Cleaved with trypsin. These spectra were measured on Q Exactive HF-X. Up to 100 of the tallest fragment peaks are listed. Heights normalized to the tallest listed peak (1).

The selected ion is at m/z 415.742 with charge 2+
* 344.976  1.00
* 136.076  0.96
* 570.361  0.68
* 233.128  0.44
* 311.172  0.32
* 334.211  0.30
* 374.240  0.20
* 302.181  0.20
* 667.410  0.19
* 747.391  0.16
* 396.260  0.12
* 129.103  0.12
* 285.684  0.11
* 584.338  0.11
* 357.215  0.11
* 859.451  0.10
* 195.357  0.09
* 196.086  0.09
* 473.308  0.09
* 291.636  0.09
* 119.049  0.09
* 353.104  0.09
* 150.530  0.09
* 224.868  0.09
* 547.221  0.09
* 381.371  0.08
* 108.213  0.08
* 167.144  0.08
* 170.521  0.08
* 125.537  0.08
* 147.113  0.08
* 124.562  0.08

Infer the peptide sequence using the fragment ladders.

For precursor m/z 415.742 and charge 2+: neutral mass 829.469 Da.

y series, C-terminal end first, starting from the mass of water plus a proton (19.018):
y1 147.113: +128.095 = K
y3 374.240: +227.127 = a mass that would fit A + R, or L/I + N, or Q + V
y4 473.308: +99.068 = V
y5 570.361: +97.053 = P
y6 667.410: +97.049 = P
MH+ exceeds the last y ion by 163.07, corresponding to Y

Reading, N- to C-terminus: YPPV[227.127]K (unresolved stretches are given as masses).

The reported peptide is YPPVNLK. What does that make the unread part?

227.127: NL, 227.127 by calculation
The whole peptide comes to 829.470 Da, against 829.469 measured.

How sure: 0.99
Labelled peaks:
147.113,y1
374.240,y3
473.308,y4
570.361,y5
285.684,y5++
667.410,y6
334.211,y6++
129.103,y1-H2O
357.215,y3-NH3
233.128,a2
311.172,internal PVN
136.076,Imm-Y